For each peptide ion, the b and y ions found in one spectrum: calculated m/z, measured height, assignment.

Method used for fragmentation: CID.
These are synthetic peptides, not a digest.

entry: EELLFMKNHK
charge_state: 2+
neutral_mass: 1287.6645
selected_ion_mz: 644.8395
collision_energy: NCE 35
msms:
  259.092: 13.0  # b2
  372.177: 5.0  # b3
  459.255: 5.0  # y7^2
  485.261: 4.0  # b4
  515.797: 100.0  # y8^2
  571.787: 7.0  # b9^2
  580.318: 14.0  # y9^2
  632.329: 1.0  # b5
  917.503: 22.0  # y7
  1030.587: 12.0  # y8
  1142.566: 18.0  # b9

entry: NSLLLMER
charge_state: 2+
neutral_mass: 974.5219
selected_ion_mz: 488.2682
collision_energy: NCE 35
msms:
  175.119: 4.0  # y1
  202.082: 18.0  # b2
  304.162: 13.0  # y2
  315.166: 61.0  # b3
  331.189: 1.0  # y5^2
  387.731: 4.0  # y6^2
  428.250: 47.0  # b4
  431.247: 5.0  # y7^2
  435.202: 44.0  # y3
  541.334: 20.0  # b5
  548.286: 84.0  # y4
  661.370: 100.0  # y5
  672.375: 6.0  # b6
  774.454: 45.0  # y6
  801.417: 3.0  # b7
  861.486: 2.0  # y7

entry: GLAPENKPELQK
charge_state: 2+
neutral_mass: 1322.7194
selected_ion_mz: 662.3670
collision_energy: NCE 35
msms:
  242.150: 2.0  # b3
  275.171: 1.0  # y2
  388.255: 4.0  # y3
  428.748: 3.0  # y7^2
  468.245: 3.0  # b5
  468.743: 5.0  # b9^2
  493.269: 2.0  # y8^2
  541.796: 100.0  # y9^2
  577.314: 29.0  # y10^2
  582.288: 1.0  # b6
  589.314: 1.0  # b11^2
  614.351: 13.0  # y5
  633.856: 2.0  # y11^2
  710.383: 1.0  # b7
  742.446: 2.0  # y6
  856.489: 7.0  # y7
  936.479: 8.0  # b9
  985.531: 1.0  # y8
  1049.563: 4.0  # b10
  1082.584: 16.0  # y9
  1153.621: 1.0  # y10
  1177.621: 6.0  # b11

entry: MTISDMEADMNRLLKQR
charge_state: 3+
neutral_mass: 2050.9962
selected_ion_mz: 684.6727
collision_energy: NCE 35
msms:
  233.095: 5.0  # b2
  529.816: 9.0  # y8^2
  548.238: 2.0  # b5
  587.330: 2.0  # y9^2
  622.848: 7.0  # y10^2
  657.441: 2.0  # y5
  752.890: 16.0  # y12^2
  810.403: 26.0  # y13^2
  853.919: 86.0  # y14^2
  910.461: 100.0  # y15^2
  960.985: 40.0  # y16^2
  994.386: 1.0  # b9

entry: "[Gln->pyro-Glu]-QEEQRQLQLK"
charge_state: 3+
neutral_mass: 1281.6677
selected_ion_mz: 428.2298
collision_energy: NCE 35
msms:
  147.113: 6.0  # y1
  194.631: 1.0  # y3^2
  241.082: 9.0  # b2
  260.197: 4.0  # y2
  315.203: 2.0  # y5^2
  327.646: 8.0  # b5^2
  370.124: 9.0  # b3
  388.255: 8.0  # y3
  391.675: 7.0  # b6^2
  393.253: 25.0  # y6^2
  448.217: 21.0  # b7^2
  457.283: 47.0  # y7^2
  498.183: 12.0  # b4
  501.340: 7.0  # y4
  512.246: 100.0  # b8^2
  568.788: 22.0  # b9^2
  654.284: 1.0  # b5
  895.427: 2.0  # b7
  1023.485: 2.0  # b8

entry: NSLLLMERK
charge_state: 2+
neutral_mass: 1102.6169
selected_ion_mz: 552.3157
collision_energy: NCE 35
msms:
  202.082: 10.0  # b2
  303.214: 30.0  # y2
  315.166: 59.0  # b3
  395.236: 4.0  # y6^2
  428.250: 22.0  # b4
  432.257: 16.0  # y3
  451.778: 35.0  # y7^2
  479.263: 2.0  # b8^2
  495.294: 20.0  # y8^2
  541.334: 8.0  # b5
  563.297: 50.0  # y4
  672.375: 3.0  # b6
  676.381: 100.0  # y5
  789.465: 75.0  # y6
  801.417: 7.0  # b7
  902.549: 17.0  # y7
  957.519: 13.0  # b8

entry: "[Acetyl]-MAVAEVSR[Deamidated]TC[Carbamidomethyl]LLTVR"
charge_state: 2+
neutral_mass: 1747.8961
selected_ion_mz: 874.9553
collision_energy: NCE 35
msms:
  274.187: 9.0  # y2
  344.164: 12.0  # b3
  375.235: 82.0  # y3
  415.201: 18.0  # b4
  444.218: 3.0  # b8^2
  488.319: 33.0  # y4
  544.244: 38.0  # b5
  601.403: 42.0  # y5
  603.337: 3.0  # y10^2
  643.312: 45.0  # b6
  703.377: 2.0  # y12^2
  730.344: 43.0  # b7
  752.911: 6.0  # y13^2
  761.434: 49.0  # y6
  787.899: 47.0  # b14^2
  788.430: 17.0  # y14^2
  862.482: 72.0  # y7
  887.429: 3.0  # b8
  988.477: 25.0  # b9
  1019.567: 21.0  # y8
  1106.599: 41.0  # y9
  1148.507: 15.0  # b10
  1205.667: 18.0  # y10
  1261.592: 16.0  # b11
  1334.710: 24.0  # y11
  1374.676: 100.0  # b12
  1405.747: 2.0  # y12
  1475.723: 6.0  # b13
  1504.815: 2.0  # y13
  1574.792: 12.0  # b14
  1575.852: 5.0  # y14

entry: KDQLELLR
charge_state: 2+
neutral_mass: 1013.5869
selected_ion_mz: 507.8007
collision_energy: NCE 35
msms:
  175.119: 15.0  # y1
  243.140: 3.0  # b4^2
  244.129: 10.0  # b2
  265.668: 1.0  # y4^2
  288.203: 8.0  # y2
  364.203: 2.0  # b6^2
  372.188: 2.0  # b3
  386.240: 2.0  # y6^2
  401.287: 18.0  # y3
  420.745: 3.0  # b7^2
  443.753: 3.0  # y7^2
  485.272: 16.0  # b4
  530.330: 22.0  # y4
  614.314: 8.0  # b5
  643.414: 27.0  # y5
  727.398: 5.0  # b6
  771.472: 45.0  # y6
  840.483: 13.0  # b7
  886.499: 100.0  # y7

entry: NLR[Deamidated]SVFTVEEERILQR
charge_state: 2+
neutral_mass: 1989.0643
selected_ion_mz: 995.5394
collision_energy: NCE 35
msms:
  303.178: 2.0  # y2
  385.219: 3.0  # b3
  416.262: 5.0  # y3
  472.251: 2.0  # b4
  529.346: 14.0  # y4
  536.791: 5.0  # y8^2
  571.320: 1.0  # b5
  636.849: 2.0  # y10^2
  653.320: 1.0  # b11^2
  685.447: 42.0  # y5
  710.383: 6.0  # y11^2
  718.388: 2.0  # b6
  759.917: 13.0  # y12^2
  787.912: 4.0  # b13^2
  803.433: 100.0  # y13^2
  814.489: 36.0  # y6
  819.436: 2.0  # b7
  844.454: 2.0  # b14^2
  881.976: 9.0  # y14^2
  908.484: 6.0  # b15^2
  918.504: 3.0  # b8
  938.518: 6.0  # y15^2
  943.532: 41.0  # y7
  1047.547: 2.0  # b9
  1072.575: 7.0  # y8
  1171.643: 7.0  # y9
  1176.589: 3.0  # b10
  1272.691: 4.0  # y10
  1305.632: 2.0  # b11
  1419.759: 7.0  # y11
  1461.733: 3.0  # b12
  1518.828: 5.0  # y12
  1574.817: 2.0  # b13
  1605.859: 5.0  # y13
  1687.901: 3.0  # b14
  1815.960: 11.0  # b15

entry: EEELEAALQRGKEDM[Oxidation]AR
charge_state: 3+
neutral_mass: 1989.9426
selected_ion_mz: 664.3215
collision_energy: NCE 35
msms:
  259.092: 3.0  # b2
  388.135: 2.0  # b3
  393.191: 6.0  # y3
  489.743: 7.0  # y8^2
  501.219: 1.0  # b4
  508.218: 3.0  # y4
  553.772: 14.0  # y9^2
  610.314: 13.0  # y10^2
  613.804: 4.0  # b11^2
  630.262: 2.0  # b5
  637.261: 100.0  # y5
  645.833: 33.0  # y11^2
  681.351: 62.0  # y12^2
  701.299: 1.0  # b6
  742.373: 2.0  # b13^2
  745.873: 65.0  # y13^2
  772.336: 2.0  # b7
  799.886: 7.0  # b14^2
  802.415: 31.0  # y14^2
  822.377: 3.0  # y7
  866.936: 41.0  # y15^2
  931.457: 2.0  # y16^2

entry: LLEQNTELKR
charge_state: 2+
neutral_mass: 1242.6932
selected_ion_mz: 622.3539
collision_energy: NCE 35
msms:
  175.119: 2.0  # y1
  227.175: 16.0  # b2
  303.214: 9.0  # y2
  323.698: 3.0  # y5^2
  356.218: 6.0  # b3
  380.719: 2.0  # y6^2
  416.298: 21.0  # y3
  444.749: 11.0  # y7^2
  484.277: 10.0  # b4
  509.270: 100.0  # y8^2
  535.298: 2.0  # b9^2
  545.341: 19.0  # y4
  565.812: 62.0  # y9^2
  598.320: 8.0  # b5
  646.388: 26.0  # y5
  699.367: 4.0  # b6
  760.431: 40.0  # y6
  828.410: 7.0  # b7
  888.490: 50.0  # y7
  941.494: 8.0  # b8
  1017.532: 71.0  # y8
  1069.589: 8.0  # b9
  1130.616: 2.0  # y9